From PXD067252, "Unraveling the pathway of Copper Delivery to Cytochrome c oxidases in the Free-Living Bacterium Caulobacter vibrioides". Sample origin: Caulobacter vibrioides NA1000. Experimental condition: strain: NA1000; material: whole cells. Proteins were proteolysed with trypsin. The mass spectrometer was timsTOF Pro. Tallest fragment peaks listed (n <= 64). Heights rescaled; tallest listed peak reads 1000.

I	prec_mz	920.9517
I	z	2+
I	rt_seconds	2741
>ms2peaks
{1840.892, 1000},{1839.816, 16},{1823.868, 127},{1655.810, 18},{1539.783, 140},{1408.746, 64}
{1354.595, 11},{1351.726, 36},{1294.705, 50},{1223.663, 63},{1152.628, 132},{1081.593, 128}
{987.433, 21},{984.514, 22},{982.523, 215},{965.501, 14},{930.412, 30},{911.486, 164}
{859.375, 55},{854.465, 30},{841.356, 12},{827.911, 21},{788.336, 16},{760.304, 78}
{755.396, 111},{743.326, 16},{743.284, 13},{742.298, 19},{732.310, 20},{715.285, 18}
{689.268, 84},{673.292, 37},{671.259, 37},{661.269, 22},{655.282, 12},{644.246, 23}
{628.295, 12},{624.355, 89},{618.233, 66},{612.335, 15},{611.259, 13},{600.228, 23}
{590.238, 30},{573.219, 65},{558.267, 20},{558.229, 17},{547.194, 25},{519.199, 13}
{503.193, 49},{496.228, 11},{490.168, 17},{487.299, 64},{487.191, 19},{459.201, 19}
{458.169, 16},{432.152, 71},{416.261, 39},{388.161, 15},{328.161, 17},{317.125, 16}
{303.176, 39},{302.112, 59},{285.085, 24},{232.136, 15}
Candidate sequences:
1. WDMGGAAAVAGVMHALAGR (prob. 99%)
Mods: none; Chemical formula: C79H125N25O22S2; Precursor error: +0.9 ppm; Share of listed intensity explained: 80%; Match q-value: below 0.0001; Protein match: Probable cytosol aminopeptidase (pepA, Q9A7M9); Protein positions: 280-298; Protein's organism: Caulobacter vibrioides; Order taken from the database: A17-R19
Explained peaks: 303.176 = y3, 416.261 = y4, 487.299 = y5, 624.355 = y6, 755.396 = y7, 854.465 = y8, 911.486 = y9, 982.523 = y10, 1081.593 = y11, 1152.628 = y12, 1223.663 = y13, 612.335 = y13 2+, 1294.705 = y14, 1351.726 = y15, 1408.746 = y16, 1539.783 = y17, 827.911 = y18 2+, 302.112 = b2, 547.194 = b5, 618.233 = b6, 689.268 = b7, 760.304 = b8, 859.375 = b9, 930.412 = b10, 987.433 = b11, 1354.595 = b14, 965.501 = y10-NH3, 600.228 = b6-H2O, 671.259 = b7-H2O, 742.298 = b8-H2O, 841.356 = b9-H2O, 519.199 = a5, 590.238 = a6, 732.310 = a8, 1840.892 = prec, 317.125 = int(MGGA)